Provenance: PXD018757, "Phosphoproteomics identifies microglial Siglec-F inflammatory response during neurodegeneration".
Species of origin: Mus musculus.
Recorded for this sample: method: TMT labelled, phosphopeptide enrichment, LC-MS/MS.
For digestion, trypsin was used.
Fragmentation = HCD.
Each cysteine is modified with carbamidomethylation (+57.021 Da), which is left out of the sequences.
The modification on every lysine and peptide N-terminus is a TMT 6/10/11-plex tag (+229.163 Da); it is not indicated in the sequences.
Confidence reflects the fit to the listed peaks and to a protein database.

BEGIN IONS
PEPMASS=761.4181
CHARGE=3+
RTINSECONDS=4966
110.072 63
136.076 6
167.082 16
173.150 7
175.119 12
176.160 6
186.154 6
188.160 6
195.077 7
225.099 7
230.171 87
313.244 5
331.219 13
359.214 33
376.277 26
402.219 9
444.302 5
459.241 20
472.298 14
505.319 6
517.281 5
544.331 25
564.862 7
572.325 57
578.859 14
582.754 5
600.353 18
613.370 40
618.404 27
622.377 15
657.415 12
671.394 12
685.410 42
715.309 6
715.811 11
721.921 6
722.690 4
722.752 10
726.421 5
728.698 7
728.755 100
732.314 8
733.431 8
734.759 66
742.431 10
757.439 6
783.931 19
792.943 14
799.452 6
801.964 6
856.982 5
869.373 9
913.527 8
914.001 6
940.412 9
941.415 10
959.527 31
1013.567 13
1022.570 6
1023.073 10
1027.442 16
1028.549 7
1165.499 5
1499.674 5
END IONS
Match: ELQAAGKS(ph)PEDLEK (confidence 99%)
Chemical formula: C88[13C]12H168N20[15N]3O34P
Monoisotopic mass: 2281.2175 Da
Precursor mass error: +6.5 ppm
Explained intensity: 48%
Cleavages seen: 12 of 13
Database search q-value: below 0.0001
Measured neutral mass: 2281.232 Da
Peak identities: 230.171: whole tag, 331.219: a1, 359.214: b1, 376.277: y1, 444.302: a2, 472.298: b2, 505.319: y2, 578.859: b7++, 600.353: b3, 613.370: b8-H3PO4++, 618.404: y3, 671.394: b4, 721.921: y9-H3PO4++, 726.421: b10-H3PO4++, 728.755: prec-H3PO4+++, 733.431: y4, 742.431: b5, 757.439: y10-H3PO4++, 783.931: b11-H3PO4++, 799.452: b6, 856.982: y12-H3PO4++, 913.527: y13-H3PO4++, 959.527: y6, 1028.549: y7-H3PO4